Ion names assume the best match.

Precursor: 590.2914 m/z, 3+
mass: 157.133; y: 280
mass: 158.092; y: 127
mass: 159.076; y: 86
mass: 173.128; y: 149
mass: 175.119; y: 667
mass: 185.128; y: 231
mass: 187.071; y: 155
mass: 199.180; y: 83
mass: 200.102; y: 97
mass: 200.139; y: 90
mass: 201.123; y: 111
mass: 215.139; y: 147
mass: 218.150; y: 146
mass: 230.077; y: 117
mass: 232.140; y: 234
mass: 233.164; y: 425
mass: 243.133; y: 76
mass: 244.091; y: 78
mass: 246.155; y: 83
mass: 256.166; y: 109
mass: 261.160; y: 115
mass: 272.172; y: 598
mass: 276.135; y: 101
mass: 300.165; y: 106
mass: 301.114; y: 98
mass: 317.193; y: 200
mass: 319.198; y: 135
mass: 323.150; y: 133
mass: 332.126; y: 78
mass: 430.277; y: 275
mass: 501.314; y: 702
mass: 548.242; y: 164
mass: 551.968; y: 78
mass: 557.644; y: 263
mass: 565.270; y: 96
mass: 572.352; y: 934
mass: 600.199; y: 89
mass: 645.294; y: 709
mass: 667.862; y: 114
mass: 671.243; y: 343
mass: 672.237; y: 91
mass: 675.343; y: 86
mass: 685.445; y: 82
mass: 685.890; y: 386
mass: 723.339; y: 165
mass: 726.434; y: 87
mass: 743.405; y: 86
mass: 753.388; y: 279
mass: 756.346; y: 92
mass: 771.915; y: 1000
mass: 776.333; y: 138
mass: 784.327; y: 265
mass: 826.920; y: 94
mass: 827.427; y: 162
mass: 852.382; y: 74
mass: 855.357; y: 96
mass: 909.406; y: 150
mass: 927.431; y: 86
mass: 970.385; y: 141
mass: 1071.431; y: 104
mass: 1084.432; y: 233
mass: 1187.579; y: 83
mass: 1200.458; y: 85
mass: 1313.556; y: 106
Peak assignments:
| m/z | ion |
|---|---|
| 175.12 | y(1) |
| 246.16 | y(2) |
| 317.19 | y(3) |
| 430.28 | y(4) |
| 501.31 | y(5) |
| 572.35 | y(6) |
| 685.45 | y(7) |
| 600.20 | b(5) |
| 671.24 | b(6) |
| 784.33 | b(7) |
| 855.36 | b(8) |
| 970.39 | b(9) |
| 1084.43 | b(10) |
| 158.09 | y(1)-NH3 |
| 300.17 | y(3)-NH3 |
| 256.17 | int. AIA |
| 301.11 | int. ADN |
Plausible peptides:
- MTHDDAIADNLAALAAR | 99%
Monoisotopic mass: 1767.8574 Da; Mass error: -2.8 ppm; Explained intensity: 35%; Species: Ruegeria pomeroyi; Observed mass: 1767.852 Da; Order not shown by the fragments: M1-D5

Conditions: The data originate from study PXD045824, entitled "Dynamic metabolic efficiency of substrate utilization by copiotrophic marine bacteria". Species listed for the study: Alteromonas macleodii and Ruegeria pomeroyi DSS-3. Recorded for this sample: strain: DSS-3; material: cells; medium: glucose + acetate. Digestion of the proteins employed trypsin. Analysis was carried out on Orbitrap Fusion.